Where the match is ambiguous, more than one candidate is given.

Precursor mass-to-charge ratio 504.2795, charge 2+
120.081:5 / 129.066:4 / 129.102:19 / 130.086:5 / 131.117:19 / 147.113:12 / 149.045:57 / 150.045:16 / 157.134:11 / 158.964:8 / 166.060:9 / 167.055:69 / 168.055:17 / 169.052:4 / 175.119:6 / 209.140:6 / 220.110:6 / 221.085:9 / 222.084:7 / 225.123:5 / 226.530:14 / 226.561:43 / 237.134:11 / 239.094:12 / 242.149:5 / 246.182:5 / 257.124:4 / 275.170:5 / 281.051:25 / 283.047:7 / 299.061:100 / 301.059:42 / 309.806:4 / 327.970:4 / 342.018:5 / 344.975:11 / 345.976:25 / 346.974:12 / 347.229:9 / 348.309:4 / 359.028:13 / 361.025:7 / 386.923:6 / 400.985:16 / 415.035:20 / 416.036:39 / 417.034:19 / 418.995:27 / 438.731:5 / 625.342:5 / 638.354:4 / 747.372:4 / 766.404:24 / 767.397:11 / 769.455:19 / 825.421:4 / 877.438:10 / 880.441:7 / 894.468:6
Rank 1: IQGAQYTVK (0.90)
Modified residues: none
Elemental formula: C45H74N12O14
Monoisotopic mass: 1006.5447 Da
Error: -0.3 ppm
Explained intensity: 12%
Bonds covered: 6 of 8
Residues the ladder does not order: G3-A4, Q5-Y6
Assignments:
766.404: y7
129.102: y1-H2O
147.113: y1
877.438: y8-NH3
347.229: y3
894.468: y8
225.123: b2-NH3
438.731: y8-H2O²⁺
130.086: y1-NH3
246.182: y2
242.149: b2
638.354: y5

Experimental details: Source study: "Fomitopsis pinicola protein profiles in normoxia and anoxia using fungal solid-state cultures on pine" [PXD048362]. The origin of the sample is Fomitopsis pinicola. Proteins run briefly into SDS-PAGE, excised as a single band, trypsin digested; peptides analysed by LC-MS/MS on an Orbitrap (Q-Exactive HF / Exploris 480). Digested with trypsin. Spectra were acquired on Orbitrap Exploris 480.